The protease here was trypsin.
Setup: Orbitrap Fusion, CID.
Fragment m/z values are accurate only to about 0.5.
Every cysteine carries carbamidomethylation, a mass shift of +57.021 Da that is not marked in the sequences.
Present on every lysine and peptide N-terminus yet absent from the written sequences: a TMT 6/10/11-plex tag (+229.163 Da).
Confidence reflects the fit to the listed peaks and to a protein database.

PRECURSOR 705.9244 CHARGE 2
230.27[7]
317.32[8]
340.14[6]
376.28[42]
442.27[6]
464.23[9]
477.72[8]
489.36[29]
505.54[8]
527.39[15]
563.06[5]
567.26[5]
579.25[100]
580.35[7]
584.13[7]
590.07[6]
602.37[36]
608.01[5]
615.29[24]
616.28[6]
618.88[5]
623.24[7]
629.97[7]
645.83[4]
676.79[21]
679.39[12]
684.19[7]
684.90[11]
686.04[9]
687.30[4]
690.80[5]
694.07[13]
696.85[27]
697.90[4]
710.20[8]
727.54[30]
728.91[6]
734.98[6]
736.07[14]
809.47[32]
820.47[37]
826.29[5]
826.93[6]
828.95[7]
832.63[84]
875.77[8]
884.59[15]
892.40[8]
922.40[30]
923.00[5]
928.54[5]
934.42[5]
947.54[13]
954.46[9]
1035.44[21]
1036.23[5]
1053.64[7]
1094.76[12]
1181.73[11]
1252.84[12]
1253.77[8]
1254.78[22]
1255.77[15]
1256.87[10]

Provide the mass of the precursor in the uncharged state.
Mass (neutral) 1409.834 Da, computed as (m/z − 1.00728) × 2.

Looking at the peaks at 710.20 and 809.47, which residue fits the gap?
The observed gap, 99.27, agrees with the residue mass of valine (V), 99.07.

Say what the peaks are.
- 376.28: y1
- 489.36: y2
- 602.37: y3
- 832.63: y5
- 947.54: y6
- 1094.76: y7
- 317.32: b1
- 464.23: b2
- 579.25: b3
- 710.20: b4
- 809.47: b5
- 922.40: b6
- 1035.44: b7
- 696.85: prec-H2O^2
- 580.35: b3+i

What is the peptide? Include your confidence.
SFDMVLIK - confident, 99%